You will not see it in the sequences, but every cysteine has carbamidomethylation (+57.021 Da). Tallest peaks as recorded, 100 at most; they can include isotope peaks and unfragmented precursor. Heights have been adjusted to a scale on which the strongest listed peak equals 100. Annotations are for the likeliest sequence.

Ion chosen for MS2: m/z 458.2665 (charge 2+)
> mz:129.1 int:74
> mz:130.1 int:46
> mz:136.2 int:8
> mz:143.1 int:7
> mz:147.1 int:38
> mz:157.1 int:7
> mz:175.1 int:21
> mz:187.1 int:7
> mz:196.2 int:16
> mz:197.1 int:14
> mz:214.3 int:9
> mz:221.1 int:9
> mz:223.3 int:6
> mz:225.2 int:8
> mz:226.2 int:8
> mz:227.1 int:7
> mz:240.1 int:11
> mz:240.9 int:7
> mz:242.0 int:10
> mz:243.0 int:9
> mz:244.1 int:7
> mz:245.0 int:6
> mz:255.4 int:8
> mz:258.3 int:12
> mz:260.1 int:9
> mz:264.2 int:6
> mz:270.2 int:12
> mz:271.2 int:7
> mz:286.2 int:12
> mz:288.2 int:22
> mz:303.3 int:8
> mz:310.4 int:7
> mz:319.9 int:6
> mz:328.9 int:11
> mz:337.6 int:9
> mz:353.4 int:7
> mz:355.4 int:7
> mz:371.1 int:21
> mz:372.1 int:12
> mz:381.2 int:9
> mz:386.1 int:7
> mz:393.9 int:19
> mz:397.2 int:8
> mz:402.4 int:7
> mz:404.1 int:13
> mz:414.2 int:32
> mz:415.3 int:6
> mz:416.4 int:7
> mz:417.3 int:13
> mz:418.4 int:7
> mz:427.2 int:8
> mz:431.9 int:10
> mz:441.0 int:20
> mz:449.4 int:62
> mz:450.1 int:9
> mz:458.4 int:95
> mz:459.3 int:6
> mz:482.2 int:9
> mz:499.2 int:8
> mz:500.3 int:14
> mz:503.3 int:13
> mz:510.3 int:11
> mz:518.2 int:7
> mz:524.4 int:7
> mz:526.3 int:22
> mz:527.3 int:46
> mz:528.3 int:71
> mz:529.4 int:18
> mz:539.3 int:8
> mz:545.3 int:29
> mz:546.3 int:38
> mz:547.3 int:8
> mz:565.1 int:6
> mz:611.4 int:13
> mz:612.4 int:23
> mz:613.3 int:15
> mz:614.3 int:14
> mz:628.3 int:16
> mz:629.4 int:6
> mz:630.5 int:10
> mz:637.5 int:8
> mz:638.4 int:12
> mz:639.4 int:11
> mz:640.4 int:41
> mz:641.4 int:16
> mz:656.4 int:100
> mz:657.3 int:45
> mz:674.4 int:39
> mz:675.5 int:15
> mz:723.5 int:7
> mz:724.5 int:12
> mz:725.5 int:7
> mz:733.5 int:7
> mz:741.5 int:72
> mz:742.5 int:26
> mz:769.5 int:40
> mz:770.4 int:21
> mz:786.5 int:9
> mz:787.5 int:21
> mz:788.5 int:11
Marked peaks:
y1-18 157.1
y1 175.1
b2-17 225.2
y2-18 270.2
y2 288.2
y3 417.3
prec-18^2 449.4
b4-17 482.2
b4 499.2
y4 546.3
y4 iso1 547.3
b5 628.3
b5 iso1 629.4
y5 674.4
y5 iso1 675.5
b6-18 723.5
b6-17 724.5
b6-17 iso1 725.5
b6 741.5
b6 iso1 742.5
y6 787.5
y6 iso1 788.5
Peptide call: QLKEELR
How sure: 55%
Other candidates: AGLQ[+0.9840]EKLR [25%]
Neutral mass: 914.518 Da

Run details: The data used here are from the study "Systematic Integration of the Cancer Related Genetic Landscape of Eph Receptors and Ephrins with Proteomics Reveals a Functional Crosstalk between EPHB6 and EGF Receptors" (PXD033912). Origin (species): Homo sapiens. Sample conditions: strain: HEK293 Flp-In T-REx; material: cells; extract: streptavidin pulldown (BioID). Measured on Orbitrap Fusion. Expect fragment mass errors of up to 0.5 m/z.